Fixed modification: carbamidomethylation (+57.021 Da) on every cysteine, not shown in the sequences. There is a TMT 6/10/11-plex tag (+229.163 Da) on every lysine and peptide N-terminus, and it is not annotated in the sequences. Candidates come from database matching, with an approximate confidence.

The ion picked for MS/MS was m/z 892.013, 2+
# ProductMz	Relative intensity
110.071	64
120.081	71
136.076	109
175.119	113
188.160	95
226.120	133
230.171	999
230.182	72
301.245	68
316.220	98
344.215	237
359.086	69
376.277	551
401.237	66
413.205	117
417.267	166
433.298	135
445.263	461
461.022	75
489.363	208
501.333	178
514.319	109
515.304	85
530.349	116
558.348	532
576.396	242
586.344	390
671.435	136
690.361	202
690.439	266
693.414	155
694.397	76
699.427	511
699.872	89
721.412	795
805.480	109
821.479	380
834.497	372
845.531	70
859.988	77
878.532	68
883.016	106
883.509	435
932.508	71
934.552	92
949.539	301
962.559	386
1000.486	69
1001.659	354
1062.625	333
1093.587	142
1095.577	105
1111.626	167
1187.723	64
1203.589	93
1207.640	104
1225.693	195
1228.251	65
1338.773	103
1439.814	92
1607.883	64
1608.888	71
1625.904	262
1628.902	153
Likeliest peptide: NTLYLQMNSLK (0.98)
PTMs: only the fixed ones
Formula: C74[13C]8H137N17[15N]2O22S
Theoretical neutral mass: 1782.0115 Da
Bonds covered: 10 of 10
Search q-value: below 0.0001
Marked peaks: 136.076: Imm-Y, 230.171: intact tag, 316.220: a1, 344.215: b1, 376.277: y1, 417.267: a2, 445.263: b2, 489.363: y2, 530.349: a3, 558.348: b3, 576.396: y3, 690.439: y4, 693.414: a4, 721.412: b4, 821.479: y5, 834.497: b5, 883.016: prec-H2O²⁺, 883.509: prec-NH3²⁺, 932.508: y6-NH3, 949.539: y6, 962.559: b6, 1062.625: y7, 1207.640: b8, 1225.693: y8, 1338.773: y9, 1439.814: y10

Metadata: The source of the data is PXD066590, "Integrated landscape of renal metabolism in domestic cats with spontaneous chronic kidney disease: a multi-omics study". Taxon: Felis catus. Conditions of this sample: material: kidney medulla. The peptides result from digestion with trypsin. Instrument | Orbitrap Fusion Lumos.